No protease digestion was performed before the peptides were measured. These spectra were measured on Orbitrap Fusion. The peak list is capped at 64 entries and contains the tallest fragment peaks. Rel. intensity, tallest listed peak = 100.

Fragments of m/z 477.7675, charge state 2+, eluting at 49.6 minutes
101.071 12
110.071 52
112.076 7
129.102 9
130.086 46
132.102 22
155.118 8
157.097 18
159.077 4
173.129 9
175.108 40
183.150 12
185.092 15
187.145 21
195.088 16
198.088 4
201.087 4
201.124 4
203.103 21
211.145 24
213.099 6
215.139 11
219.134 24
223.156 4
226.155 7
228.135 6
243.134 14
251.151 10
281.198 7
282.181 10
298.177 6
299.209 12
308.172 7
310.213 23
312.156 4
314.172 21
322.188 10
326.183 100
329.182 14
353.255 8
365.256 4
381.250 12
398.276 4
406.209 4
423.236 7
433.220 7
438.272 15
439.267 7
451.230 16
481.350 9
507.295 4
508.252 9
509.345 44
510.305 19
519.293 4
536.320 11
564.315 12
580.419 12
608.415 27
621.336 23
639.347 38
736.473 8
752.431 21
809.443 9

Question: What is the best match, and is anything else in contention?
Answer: TTIEAIHGL [almost certain, 99%]

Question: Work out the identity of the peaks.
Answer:
ion	m/z
y1	132.102
y3	326.183
y4	439.267
y5	510.305
y6	639.347
y7	752.431
b2	203.103
y3-18	308.172
y6-18	621.336
b2-18	185.092
b3-18	298.177
a2	175.108
internal-IEA	314.172
internal-AIH	322.188
internal-EAIH	451.230
Imm-H	110.071
Probable second peptide in the scan: KVAPLVQSL, charge 2, m/z 477.80; its peaks: y2 219.134, b3 299.209, b5 509.345, b6 608.415, b7 736.473